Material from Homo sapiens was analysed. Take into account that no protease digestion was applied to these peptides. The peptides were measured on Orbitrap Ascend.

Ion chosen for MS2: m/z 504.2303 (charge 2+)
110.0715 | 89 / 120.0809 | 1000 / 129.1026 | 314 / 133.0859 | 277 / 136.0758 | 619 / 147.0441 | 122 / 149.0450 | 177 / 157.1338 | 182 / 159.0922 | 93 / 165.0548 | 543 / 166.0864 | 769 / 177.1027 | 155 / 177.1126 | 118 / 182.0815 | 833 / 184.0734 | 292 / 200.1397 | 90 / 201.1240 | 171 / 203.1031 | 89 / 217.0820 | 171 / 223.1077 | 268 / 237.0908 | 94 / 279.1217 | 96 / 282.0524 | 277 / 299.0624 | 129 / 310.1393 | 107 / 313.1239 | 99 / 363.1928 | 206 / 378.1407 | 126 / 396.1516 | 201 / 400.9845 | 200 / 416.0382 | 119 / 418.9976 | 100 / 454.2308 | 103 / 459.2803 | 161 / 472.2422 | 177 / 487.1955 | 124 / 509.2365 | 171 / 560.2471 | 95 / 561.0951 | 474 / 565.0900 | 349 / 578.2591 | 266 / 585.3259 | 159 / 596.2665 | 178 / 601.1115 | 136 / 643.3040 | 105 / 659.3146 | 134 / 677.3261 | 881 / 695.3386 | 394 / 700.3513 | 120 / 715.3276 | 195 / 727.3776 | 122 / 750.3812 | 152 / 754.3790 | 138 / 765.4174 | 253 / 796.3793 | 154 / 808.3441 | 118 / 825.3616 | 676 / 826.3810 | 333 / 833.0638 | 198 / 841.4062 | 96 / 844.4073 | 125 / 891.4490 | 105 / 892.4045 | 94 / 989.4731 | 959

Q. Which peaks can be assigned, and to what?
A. 110.0715 (imm. H), 136.0758 (imm. Y), 182.0815 (y1), 313.1239 (y2), 378.1407 (b3-H2O), 396.1516 (b3), 509.2365 (b4), 578.2591 (b5-H2O), 596.2665 (b5), 677.3261 (b6-H2O), 695.3386 (b6), 826.3810 (b7)

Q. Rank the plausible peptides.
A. EEHLSVMY
Posterior probability: 99%
Next best: -

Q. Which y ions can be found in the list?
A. y1 and y2.

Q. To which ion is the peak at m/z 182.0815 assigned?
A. mz=182.0815; ion=y1; description=the last residue (Y), charge 1+

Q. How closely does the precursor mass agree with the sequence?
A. The expected m/z is 504.2288, making the error +3.0 ppm.

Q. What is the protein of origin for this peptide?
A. Uncharacterized protein C6orf136 (C6orf136, Q5SQH8), residues 145 to 152.